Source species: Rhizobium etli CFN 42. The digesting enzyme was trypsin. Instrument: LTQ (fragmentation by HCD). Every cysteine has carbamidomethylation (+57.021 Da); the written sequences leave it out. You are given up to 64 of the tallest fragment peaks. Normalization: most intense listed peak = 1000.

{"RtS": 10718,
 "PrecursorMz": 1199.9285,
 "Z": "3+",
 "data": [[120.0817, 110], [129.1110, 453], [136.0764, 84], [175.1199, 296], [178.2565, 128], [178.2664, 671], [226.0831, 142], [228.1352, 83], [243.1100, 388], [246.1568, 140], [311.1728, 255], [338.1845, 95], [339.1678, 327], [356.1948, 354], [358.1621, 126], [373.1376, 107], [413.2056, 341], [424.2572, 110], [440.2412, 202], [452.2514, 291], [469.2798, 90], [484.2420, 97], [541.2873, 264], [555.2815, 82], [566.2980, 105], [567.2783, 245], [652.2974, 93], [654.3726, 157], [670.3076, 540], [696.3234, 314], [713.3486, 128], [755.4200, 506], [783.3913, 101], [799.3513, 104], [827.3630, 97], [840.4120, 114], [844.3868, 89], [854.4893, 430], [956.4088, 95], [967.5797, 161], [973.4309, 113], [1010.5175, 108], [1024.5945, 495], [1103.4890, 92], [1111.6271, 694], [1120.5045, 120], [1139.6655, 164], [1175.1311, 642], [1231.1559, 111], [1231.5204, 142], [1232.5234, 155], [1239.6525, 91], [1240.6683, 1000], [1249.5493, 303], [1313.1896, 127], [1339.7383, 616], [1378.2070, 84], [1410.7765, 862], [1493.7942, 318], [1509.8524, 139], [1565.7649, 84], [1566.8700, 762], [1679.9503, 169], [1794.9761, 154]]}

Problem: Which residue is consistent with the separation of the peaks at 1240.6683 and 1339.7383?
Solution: Peak-to-peak difference 99.0700; matches valine (V), residue mass 99.0684.

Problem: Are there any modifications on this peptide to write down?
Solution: Nope.

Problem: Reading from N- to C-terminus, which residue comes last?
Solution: Arginine, written R.

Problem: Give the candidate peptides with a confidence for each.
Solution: QNILDEMEFEPSIDAADIGVAVESGIVTLTGHAR
Confidence: 99%

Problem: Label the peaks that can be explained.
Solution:
| m/z | ion |
|---|---|
| 120.0817 | immonium F |
| 175.1199 | y1 |
| 226.0831 | b2-NH3 |
| 228.1352 | int(NI) |
| 243.1100 | b2 |
| 246.1568 | y2 |
| 338.1845 | b3-H2O |
| 339.1678 | b3-NH3 |
| 356.1948 | b3 |
| 358.1621 | int(LDE) |
| 373.1376 | int(DAAD) |
| 413.2056 | int(PSID) |
| 440.2412 | y4 |
| 452.2514 | b4-NH3 |
| 469.2798 | b4 |
| 484.2420 | int(PSIDA) |
| 541.2873 | y5 |
| 555.2815 | int(PSIDAA) |
| 566.2980 | b5-H2O |
| 567.2783 | b5-NH3 |
| 654.3726 | y6 |
| 696.3234 | b6-NH3 |
| 713.3486 | b6 |
| 755.4200 | y7 |
| 827.3630 | b7-NH3 |
| 844.3868 | b7 |
| 854.4893 | y8 |
| 956.4088 | b8-NH3 |
| 967.5797 | y9 |
| 973.4309 | b8 |
| 1024.5945 | y10 |
| 1111.6271 | y11 |
| 1120.5045 | b9 |
| 1175.1311 | y24++ |
| 1232.5234 | b10-NH3 |
| 1239.6525 | y25++ |
| 1240.6683 | y12 |
| 1249.5493 | b10 |
| 1313.1896 | y26++ |
| 1339.7383 | y13 |
| 1410.7765 | y14 |
| 1509.8524 | y15 |
| 1566.8700 | y16 |
| 1679.9503 | y17 |
| 1794.9761 | y18 |

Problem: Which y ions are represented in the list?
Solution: y1, y2, y4, y5, y6, y7, y8, y9, y10, y11, y12, y13, y14, y15, y16, y17, y18, y24, y25 and y26.

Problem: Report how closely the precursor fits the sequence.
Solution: The calculated m/z equals 1199.9296; accordingly, the error equals -0.9 ppm.